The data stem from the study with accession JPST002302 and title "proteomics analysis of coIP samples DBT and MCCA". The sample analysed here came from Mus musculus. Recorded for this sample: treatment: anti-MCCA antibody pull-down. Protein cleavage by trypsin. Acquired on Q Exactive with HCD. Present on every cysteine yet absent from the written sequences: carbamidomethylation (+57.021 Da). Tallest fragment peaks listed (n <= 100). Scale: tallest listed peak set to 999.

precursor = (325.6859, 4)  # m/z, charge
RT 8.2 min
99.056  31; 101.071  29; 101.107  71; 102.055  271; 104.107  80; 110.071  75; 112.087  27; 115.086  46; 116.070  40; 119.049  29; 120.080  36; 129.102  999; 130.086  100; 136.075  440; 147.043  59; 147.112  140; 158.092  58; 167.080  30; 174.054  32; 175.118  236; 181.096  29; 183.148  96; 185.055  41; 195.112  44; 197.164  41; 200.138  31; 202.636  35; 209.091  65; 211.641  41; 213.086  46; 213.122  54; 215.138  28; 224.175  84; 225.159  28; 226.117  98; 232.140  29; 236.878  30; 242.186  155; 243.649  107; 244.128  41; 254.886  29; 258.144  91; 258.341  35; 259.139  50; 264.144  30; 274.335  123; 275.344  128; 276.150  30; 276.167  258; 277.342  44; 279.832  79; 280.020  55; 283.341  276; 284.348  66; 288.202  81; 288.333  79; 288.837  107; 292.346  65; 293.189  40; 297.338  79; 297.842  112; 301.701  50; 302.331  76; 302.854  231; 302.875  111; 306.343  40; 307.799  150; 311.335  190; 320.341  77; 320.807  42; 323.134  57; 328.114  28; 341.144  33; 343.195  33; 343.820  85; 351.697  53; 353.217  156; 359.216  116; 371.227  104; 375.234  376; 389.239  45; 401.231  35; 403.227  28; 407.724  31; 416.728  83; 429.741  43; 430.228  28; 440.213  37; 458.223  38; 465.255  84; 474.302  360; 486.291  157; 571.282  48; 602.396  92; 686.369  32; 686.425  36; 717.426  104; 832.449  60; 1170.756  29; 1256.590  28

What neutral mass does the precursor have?
Subtract 1.00728 from the m/z and multiply the result by 4: 1298.714 Da.

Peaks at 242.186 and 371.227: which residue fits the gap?
The peaks are 129.041 apart, matching glutamate (E) with residue mass 129.043.

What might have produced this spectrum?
{"KLEPN[Deamidated]DKVVTR": "almost certain, 99%"}

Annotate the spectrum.
101.11 [a1] | 102.06 [imm(E)] | 112.09 [imm(R-NH3)] | 158.09 [y1-NH3] | 175.12 [y1] | 224.18 [b2-H2O] | 225.16 [b2-NH3] | 242.19 [b2] | 259.14 [y2-NH3] | 276.15 [b7+++] | 276.17 [y2] | 293.19 [y5-NH3++] | 301.70 [y5++] | 328.11 [internal-PN[Deamidated]D] | 343.20 [internal-DKV] | 353.22 [b3-H2O] | 359.22 [y6++] | 371.23 [b3] | 375.23 [y3] | 407.72 [y7-H2O++] | 416.73 [y7++] | 458.22 [internal-N[Deamidated]DKV] | 465.26 [y8++] | 474.30 [y4] | 602.40 [y5] | 717.43 [y6] | 832.45 [y7]